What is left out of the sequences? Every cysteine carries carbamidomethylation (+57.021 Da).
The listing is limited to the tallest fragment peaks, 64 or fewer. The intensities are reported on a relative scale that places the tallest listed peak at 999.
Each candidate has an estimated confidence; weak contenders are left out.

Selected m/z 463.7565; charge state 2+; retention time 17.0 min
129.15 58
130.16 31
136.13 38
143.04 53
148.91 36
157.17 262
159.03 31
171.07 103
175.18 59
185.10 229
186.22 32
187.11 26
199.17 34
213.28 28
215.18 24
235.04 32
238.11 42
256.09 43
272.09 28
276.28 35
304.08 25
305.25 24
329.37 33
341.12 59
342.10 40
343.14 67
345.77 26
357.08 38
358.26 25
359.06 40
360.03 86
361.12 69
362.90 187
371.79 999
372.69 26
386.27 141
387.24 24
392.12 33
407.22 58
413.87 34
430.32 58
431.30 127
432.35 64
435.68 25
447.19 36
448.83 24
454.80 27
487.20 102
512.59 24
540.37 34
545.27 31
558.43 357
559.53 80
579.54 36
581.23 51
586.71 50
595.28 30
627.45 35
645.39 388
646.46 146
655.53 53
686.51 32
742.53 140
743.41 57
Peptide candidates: {"LAPSATPNR": "very strong"}
Monoisotopic mass: 925.4981 Da | Error: +0.3 ppm | Observed mass: 925.498 Da | Residues whose order the peaks leave open: L1-A2, P7-N8
Fragment ions: 175.18 y(1); 386.27 y(3); 487.20 y(4); 558.43 y(5); 645.39 y(6); 742.53 y(7); 371.79 y(7)(2+); 185.10 b(2); 540.37 y(5)-18; 627.45 y(6)-18; 362.90 y(7)-18(2+); 157.17 a(2) or y(1)-18; 387.24 y(3) isotope; 559.53 y(5) isotope; 646.46 y(6) isotope; 743.41 y(7) isotope

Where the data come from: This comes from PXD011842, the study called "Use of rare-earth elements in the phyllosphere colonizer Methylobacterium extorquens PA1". The sample was taken from Methylorubrum extorquens PA1. Sample details: strain: PA1; material: bacterial cells. The proteins had been digested by trypsin. How were the spectra acquired? On Orbitrap Fusion, using HCD. Fragment masses are of low resolution, good to about 0.5 m/z.